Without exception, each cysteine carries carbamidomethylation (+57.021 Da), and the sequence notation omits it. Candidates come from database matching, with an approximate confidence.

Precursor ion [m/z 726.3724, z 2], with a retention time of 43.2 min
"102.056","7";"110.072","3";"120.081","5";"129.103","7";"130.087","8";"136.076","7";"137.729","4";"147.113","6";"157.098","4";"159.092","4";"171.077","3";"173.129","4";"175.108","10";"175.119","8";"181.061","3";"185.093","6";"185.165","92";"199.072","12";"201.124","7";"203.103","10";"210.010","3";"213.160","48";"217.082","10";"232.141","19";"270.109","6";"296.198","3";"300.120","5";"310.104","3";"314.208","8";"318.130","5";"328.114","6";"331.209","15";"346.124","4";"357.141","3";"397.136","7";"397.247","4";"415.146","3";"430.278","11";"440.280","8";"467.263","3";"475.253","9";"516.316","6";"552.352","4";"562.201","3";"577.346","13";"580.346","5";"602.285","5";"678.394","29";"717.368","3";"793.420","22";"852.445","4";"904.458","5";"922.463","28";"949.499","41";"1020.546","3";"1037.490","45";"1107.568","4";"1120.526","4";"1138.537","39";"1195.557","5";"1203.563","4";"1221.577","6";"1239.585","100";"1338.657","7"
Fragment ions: 175.119: y1 +R | 232.141: y2 +G | 331.209: y3 +V | 430.278: y4 +V | 577.346: y5 +F | 678.394: y6 +T | 793.420: y7 +D | 922.463: y8 +E | 1037.490: y9 +D | 1138.537: y10 +T | 1239.585: y11 +T | 1338.657: y12 +V | 213.160: b2 +IV | 314.208: b3 +T | 904.458: y8-H2O | 1120.526: y10-H2O | 1221.577: y11-H2O | 296.198: b3-H2O | 397.247: b4-H2O | 185.165: a2 | 717.368: p-H2O++ | 129.103: internal VG-CO | 157.098: internal VG | 173.129: internal VT-CO | 175.108: internal TT-CO | 185.093: internal TT-H2O | 199.072: internal TD-H2O | 201.124: internal VT | 203.103: internal TT | 217.082: internal TD | 300.120: internal TTD-H2O | 318.130: internal TTD | 328.114: internal TDE-H2O | 346.124: internal TDE | 102.056: imm. E | 120.081: imm. F
Candidate sequences:
- IVTTDEDTFVVGR (prob. 0.99)
Mods: none; Molecular formula: C63H102N16O23; Calculated monoisotopic mass: 1450.7304 Da; Error: -0.1 ppm; Intensity explained: 78%; Bond coverage: 12 of 12; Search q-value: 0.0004; Protein match: Uncharacterized protein LOC116294664 isoform X1 (LOC116294664, A0A6P8HZX9); Neutral mass: 1450.730 Da

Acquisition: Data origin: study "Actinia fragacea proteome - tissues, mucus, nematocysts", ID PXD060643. Taxonomy: Actinia fragacea. SDT lysis with sonication (tissues homogenised), FASP with trypsin digestion, C18 desalting; nano-LC-MS/MS on PepMap C18 column, Q Exactive HF, positive mode, data-dependent top-15 acquisition. Experimental condition: extract: SDT buffer protein extract, trypsin digest. The peptides result from digestion with trypsin. Precursors were fragmented using HCD; instrument: Q Exactive HF.